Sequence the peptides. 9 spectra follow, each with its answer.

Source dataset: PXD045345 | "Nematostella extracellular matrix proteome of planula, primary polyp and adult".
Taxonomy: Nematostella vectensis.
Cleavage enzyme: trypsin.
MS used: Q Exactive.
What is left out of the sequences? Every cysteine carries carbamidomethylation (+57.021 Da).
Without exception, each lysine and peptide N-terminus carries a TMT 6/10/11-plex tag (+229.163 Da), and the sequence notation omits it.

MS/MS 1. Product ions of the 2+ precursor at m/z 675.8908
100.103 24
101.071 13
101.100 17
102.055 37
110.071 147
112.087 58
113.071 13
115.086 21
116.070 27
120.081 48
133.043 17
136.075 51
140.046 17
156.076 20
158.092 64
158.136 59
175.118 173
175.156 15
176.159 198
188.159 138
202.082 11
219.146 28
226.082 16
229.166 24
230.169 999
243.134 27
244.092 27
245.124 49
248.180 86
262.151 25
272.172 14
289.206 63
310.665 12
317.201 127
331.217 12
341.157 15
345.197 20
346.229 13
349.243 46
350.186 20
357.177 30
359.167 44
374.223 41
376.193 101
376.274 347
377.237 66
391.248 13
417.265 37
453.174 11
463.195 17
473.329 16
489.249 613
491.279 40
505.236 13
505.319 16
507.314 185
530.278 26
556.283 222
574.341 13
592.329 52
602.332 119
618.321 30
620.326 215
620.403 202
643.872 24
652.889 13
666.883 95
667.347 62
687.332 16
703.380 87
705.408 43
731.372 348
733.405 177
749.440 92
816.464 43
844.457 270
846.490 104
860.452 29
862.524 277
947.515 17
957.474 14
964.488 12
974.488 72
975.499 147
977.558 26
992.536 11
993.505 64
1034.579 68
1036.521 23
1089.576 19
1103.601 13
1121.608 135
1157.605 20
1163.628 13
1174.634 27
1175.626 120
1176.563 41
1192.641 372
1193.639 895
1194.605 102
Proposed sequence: SGDLELMK
Estimated confidence: very high
Could also be: none close
Error: +3.0 ppm; Explained intensity: 46%; Bonds covered: 7 of 7; Neutral mass: 1349.767 Da
Peak annotations: 230.169 cleaved tag | 489.249 b3 | 731.372 b5 | 376.274 y1 | 862.524 y5 | 844.457 b6 | 620.403 y3 | 507.314 y2 | 975.499 b7 | 317.201 b1 | 602.332 b4 | 666.883 prec-H2O 2+ | 749.440 y4 | 703.380 a5 | 1034.579 y7 | 289.206 a1 | 816.464 a6 | 374.223 b2 | 102.055 Imm-E | 977.558 y6 | 574.341 a4 | 346.229 a2

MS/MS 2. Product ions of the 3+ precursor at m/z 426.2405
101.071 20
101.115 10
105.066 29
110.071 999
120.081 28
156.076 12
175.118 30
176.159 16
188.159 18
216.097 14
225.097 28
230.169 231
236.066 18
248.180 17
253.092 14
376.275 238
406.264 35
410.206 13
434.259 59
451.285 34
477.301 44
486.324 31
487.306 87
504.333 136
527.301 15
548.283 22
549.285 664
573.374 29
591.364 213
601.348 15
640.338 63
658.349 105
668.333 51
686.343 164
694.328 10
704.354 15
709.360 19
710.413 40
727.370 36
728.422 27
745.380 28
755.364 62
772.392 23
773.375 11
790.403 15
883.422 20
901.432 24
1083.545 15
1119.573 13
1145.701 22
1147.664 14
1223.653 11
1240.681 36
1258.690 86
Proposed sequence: GFDHSQK
Estimated confidence: very high
Could also be: none close
Error: +1.5 ppm; Explained intensity: 83%; Bonds covered: 5 of 6; Neutral mass: 1275.700 Da
Peak annotations: 110.071 Imm-H | 549.285 b3 | 376.275 y1 | 230.169 cleaved tag | 591.364 y3 | 686.343 b4 | 504.333 y2 | 658.349 a4 | 487.306 y2-NH3 | 755.364 b5-H2O | 434.259 b2 | 668.333 b4-H2O | 710.413 y4-H2O | 406.264 a2 | 486.324 y2-H2O | 225.097 internal-HS | 120.081 Imm-F | 745.380 a5 | 728.422 y4 | 901.432 b6 | 101.071 Imm-Q | 883.422 b6-H2O | 216.097 internal-SQ | 253.092 internal-DH | 773.375 b5

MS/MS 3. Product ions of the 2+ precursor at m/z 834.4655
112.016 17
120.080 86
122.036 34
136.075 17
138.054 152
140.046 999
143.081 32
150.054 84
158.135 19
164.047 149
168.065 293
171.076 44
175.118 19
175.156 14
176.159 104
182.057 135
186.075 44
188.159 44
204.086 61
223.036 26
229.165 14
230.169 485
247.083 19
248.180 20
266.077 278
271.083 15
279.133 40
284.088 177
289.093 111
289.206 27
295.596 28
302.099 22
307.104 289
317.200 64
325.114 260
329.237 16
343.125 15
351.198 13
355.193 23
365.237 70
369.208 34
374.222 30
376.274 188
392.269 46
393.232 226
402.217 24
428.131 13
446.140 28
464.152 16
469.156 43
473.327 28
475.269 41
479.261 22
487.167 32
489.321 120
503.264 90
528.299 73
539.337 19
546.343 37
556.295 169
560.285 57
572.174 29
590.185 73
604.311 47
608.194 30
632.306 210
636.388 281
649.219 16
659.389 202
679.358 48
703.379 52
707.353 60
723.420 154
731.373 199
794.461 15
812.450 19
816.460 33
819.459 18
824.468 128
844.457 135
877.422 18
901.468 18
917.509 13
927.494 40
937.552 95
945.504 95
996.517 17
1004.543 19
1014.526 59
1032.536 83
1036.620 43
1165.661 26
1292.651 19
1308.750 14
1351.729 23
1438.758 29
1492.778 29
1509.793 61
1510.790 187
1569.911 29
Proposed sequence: SGEEVLTSPYK
Estimated confidence: very high
Could also be: none close
Error: -1.1 ppm; Explained intensity: 32%; Bonds covered: 10 of 10; Neutral mass: 1666.916 Da
Peak annotations: 230.169 cleaved tag | 636.388 y3 | 632.306 b4 | 731.373 b5 | 376.274 y1 | 723.420 y4 | 844.457 b6 | 824.468 y5 | 937.552 y6 | 945.504 b7 | 503.264 b3 | 1032.536 b8 | 317.200 b1 | 1014.526 b8-H2O | 703.379 a5 | 604.311 a4 | 1036.620 y7 | 475.269 a3 | 927.494 b7-H2O | 816.460 a6 | 374.222 b2 | 289.206 a1 | 1165.661 y8 | 1351.729 y10 | 539.337 y2 | 1004.543 a8 | 1292.651 b10 | 136.075 Imm-Y | 917.509 a7

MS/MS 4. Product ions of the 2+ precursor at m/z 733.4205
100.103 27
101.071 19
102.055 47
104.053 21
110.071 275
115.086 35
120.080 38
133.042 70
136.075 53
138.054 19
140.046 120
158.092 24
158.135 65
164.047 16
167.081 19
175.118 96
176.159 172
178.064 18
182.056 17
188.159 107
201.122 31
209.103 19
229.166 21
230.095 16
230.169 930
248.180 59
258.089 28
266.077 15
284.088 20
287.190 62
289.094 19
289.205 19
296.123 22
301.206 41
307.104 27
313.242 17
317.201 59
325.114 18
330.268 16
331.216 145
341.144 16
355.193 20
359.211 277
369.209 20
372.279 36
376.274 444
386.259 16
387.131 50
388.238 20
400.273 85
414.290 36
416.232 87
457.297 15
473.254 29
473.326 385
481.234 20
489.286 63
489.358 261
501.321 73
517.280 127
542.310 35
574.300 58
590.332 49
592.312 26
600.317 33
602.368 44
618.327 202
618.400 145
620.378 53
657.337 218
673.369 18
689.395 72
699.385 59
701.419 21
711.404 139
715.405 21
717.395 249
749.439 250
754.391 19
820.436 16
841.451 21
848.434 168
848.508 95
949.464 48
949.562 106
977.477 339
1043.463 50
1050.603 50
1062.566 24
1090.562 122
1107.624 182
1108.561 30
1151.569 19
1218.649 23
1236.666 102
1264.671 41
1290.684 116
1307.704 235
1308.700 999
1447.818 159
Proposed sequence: EGTTVMELK
Estimated confidence: very high
Could also be: none close
Error: +0.1 ppm; Explained intensity: 47%; Bonds covered: 8 of 8; Neutral mass: 1464.826 Da
Peak annotations: 230.169 cleaved tag | 376.274 y1 | 977.477 b7 | 359.211 b1 | 489.358 y2 | 749.439 y4 | 717.395 b5 | 618.327 b4 | 1107.624 y8 | 848.434 b6 | 331.216 a1 | 618.400 y3 | 517.280 b3 | 1090.562 b8 | 949.562 y6 | 848.508 y5 | 416.232 b2 | 489.286 a3 | 699.385 b5-H2O | 1050.603 y7 | 590.332 a4 | 102.055 Imm-E | 600.317 b4-H2O | 1062.566 a8 | 104.053 Imm-M | 388.238 a2 | 820.436 a6

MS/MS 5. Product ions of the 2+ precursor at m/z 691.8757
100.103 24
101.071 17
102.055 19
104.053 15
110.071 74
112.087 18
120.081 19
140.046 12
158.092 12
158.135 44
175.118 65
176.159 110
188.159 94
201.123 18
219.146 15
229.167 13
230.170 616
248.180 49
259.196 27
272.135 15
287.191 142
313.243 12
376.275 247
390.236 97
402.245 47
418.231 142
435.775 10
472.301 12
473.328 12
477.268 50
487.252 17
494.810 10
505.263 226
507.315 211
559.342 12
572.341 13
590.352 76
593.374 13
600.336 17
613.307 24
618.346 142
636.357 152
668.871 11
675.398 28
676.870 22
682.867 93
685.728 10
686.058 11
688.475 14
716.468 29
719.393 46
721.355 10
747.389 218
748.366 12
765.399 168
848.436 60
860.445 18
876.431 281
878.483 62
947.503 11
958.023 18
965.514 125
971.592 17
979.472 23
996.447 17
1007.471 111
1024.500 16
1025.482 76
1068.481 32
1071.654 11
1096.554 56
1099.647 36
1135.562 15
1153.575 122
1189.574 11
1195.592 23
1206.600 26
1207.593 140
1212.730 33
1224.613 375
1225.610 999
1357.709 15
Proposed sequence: GMSIEEMK
Estimated confidence: very high
Could also be: none close
Error: +1.3 ppm; Explained intensity: 55%; Bonds covered: 7 of 7; Neutral mass: 1381.737 Da
Peak annotations: 230.170 cleaved tag | 876.431 b6 | 376.275 y1 | 505.263 b3 | 747.389 b5 | 507.315 y2 | 765.399 y4 | 636.357 y3 | 287.191 b1 | 618.346 b4 | 418.231 b2 | 965.514 y6 | 1007.471 b7 | 390.236 a2 | 682.867 prec-H2O 2+ | 590.352 a4 | 878.483 y5 | 848.436 a6 | 1096.554 y7 | 477.268 a3 | 719.393 a5 | 259.196 a1 | 979.472 a7 | 102.055 Imm-E | 201.123 internal-SI | 487.252 b3-H2O | 600.336 b4-H2O | 104.053 Imm-M | 748.366 y4-NH3 | 947.503 y6-H2O

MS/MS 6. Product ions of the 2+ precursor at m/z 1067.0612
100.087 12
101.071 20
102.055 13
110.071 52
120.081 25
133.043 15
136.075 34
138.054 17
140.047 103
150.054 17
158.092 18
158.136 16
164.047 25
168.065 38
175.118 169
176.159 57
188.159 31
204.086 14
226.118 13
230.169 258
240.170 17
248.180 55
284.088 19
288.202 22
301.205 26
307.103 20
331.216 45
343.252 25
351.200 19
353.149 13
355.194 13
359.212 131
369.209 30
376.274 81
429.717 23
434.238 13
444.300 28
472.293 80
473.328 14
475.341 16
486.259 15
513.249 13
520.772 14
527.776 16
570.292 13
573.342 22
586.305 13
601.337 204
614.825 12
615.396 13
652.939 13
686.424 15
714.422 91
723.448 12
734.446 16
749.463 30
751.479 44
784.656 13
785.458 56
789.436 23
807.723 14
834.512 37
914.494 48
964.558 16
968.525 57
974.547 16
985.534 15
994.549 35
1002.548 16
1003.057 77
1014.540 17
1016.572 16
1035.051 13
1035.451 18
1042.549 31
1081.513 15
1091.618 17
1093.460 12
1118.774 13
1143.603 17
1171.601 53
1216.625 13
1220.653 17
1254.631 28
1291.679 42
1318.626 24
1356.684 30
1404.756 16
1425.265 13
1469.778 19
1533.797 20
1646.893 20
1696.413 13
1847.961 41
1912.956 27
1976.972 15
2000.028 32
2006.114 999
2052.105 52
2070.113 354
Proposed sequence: EIEIAEQEM[Oxidation]PGLM[Oxidation]LLR
Estimated confidence: very high
Could also be: none close
Error: +0.9 ppm; Explained intensity: 31%; Bonds covered: 11 of 15; Neutral mass: 2132.108 Da
Peak annotations: 230.169 cleaved tag | 601.337 b3 | 175.118 y1 | 359.212 b1 | 714.422 b4 | 472.293 b2 | 785.458 b5 | 1171.601 b8 | 914.494 b6 | 331.216 a1 | 751.479 y7-CH4SO | 1042.549 b7 | 444.300 a2 | 1254.631 b9-CH4SO | 1318.626 b9 | 573.342 a3 | 288.202 y2 | 101.071 Imm-Q | 158.092 y1-NH3 | 1143.603 a8 | 686.424 a4 | 1035.051 prec-CH4SO 2+ | 102.055 Imm-E

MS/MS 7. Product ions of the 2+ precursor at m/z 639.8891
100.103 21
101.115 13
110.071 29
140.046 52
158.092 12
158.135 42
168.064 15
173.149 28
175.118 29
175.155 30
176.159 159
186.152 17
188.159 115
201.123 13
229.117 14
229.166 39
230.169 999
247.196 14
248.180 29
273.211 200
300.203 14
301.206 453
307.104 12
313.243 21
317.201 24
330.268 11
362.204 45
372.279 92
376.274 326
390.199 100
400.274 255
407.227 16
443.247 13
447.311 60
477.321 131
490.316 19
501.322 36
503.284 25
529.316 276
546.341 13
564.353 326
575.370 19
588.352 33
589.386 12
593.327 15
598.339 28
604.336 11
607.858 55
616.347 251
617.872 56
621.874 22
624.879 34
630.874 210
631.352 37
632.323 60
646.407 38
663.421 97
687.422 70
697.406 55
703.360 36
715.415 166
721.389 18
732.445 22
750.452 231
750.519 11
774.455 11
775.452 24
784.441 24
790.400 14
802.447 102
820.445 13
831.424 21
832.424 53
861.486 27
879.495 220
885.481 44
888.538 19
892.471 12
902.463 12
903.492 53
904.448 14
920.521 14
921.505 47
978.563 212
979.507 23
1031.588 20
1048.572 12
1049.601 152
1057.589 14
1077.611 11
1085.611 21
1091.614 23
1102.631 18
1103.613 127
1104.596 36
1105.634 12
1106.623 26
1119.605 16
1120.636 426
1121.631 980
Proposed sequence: AVESVSTK
Estimated confidence: very high
Could also be: none close
Error: +3.1 ppm; Explained intensity: 58%; Bonds covered: 7 of 7; Neutral mass: 1277.764 Da
Peak annotations: 230.169 cleaved tag | 301.206 b1 | 376.274 y1 | 564.353 y3 | 529.316 b3 | 400.274 b2 | 616.347 b4 | 750.452 y5 | 879.495 y6 | 978.563 y7 | 630.874 prec-H2O 2+ | 273.211 a1 | 715.415 b5 | 477.321 y2 | 802.447 b6 | 663.421 y4 | 372.279 a2 | 687.422 a5 | 697.406 b5-H2O | 903.492 b7 | 885.481 b7-H2O | 501.322 a3 | 588.352 a4 | 598.339 b4-H2O | 861.486 y6-H2O | 784.441 b6-H2O | 732.445 y5-H2O | 229.117 internal-VE | 546.341 y3-H2O | 201.123 internal-VE-CO | 774.455 a6

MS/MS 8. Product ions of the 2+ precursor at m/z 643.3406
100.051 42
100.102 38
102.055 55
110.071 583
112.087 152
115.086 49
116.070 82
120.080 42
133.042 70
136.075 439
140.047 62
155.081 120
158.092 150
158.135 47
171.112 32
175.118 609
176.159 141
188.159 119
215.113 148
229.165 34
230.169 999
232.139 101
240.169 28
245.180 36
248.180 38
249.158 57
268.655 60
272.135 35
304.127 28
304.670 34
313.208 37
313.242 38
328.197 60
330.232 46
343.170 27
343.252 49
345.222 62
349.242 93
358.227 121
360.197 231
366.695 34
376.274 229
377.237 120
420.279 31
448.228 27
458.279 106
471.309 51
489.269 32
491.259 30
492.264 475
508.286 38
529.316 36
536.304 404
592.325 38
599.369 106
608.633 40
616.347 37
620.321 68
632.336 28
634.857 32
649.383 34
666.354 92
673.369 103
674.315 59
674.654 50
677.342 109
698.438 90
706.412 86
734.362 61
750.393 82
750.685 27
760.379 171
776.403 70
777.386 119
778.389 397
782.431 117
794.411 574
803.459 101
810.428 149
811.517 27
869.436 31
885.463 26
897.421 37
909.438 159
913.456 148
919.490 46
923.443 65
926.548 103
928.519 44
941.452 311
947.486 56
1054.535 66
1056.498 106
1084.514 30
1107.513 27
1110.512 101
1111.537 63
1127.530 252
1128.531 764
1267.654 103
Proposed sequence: FDQGTYIGR
Estimated confidence: very high
Could also be: none close
Error: +0.1 ppm; Explained intensity: 49%; Bonds covered: 8 of 8; Neutral mass: 1284.667 Da
Peak annotations: 230.169 cleaved tag | 175.118 y1 | 794.411 y7 | 492.264 b2 | 136.075 Imm-Y | 778.389 b5 | 941.452 b6 | 760.379 b5-H2O | 909.438 y8 | 112.087 Imm-R-NH3 | 158.092 y1-NH3 | 215.113 y2-NH3 | 913.456 a6 | 377.237 b1 | 777.386 y7-NH3 | 677.342 b4 | 232.139 y2 | 349.242 a1 | 666.354 y6 | 750.393 a5 | 776.403 y7-H2O | 620.321 b3 | 1054.535 b7 | 923.443 b6-H2O | 345.222 y3 | 328.197 y3-NH3 | 120.080 Imm-F | 592.325 a3 | 508.286 y4 | 491.259 y4-NH3

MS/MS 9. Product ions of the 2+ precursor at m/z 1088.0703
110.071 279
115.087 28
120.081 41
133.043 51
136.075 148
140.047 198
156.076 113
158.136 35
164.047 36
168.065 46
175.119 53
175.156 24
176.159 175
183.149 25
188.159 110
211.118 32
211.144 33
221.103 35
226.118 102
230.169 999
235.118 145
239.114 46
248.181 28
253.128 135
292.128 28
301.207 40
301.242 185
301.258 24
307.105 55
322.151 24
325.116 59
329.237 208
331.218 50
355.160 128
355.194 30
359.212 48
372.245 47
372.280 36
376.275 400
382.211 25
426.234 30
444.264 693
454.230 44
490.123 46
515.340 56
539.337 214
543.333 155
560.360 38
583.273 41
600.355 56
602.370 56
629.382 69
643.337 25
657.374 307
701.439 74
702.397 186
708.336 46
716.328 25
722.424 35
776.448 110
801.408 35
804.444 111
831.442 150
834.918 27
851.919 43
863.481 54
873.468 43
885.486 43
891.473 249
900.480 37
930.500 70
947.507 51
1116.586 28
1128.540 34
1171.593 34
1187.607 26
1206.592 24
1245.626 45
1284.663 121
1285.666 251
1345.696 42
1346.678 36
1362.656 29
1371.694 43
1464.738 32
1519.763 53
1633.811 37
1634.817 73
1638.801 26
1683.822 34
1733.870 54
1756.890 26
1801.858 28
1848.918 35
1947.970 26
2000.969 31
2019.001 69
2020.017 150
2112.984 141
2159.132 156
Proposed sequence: VDVNFSPQEVEYYK
Estimated confidence: very high
Could also be: none close
Error: -1.9 ppm; Explained intensity: 53%; Bonds covered: 13 of 13; Neutral mass: 2174.126 Da
Peak annotations: 230.169 cleaved tag | 444.264 b2 | 376.275 y1 | 657.374 b4 | 891.473 b6 | 539.337 y2 | 329.237 b1 | 702.397 y3 | 301.242 a1 | 543.333 b3 | 831.442 y4 | 136.075 Imm-Y | 355.160 internal-PQE | 1284.663 y8 | 804.444 b5 | 776.448 a5 | 629.382 a4 | 515.340 a3 | 863.481 a6 | 1245.626 b9 | 454.230 internal-PQEV | 873.468 b6-H2O | 1371.694 y9 | 583.273 internal-PQEVE | 120.081 Imm-F | 1116.586 b8 | 1187.607 y7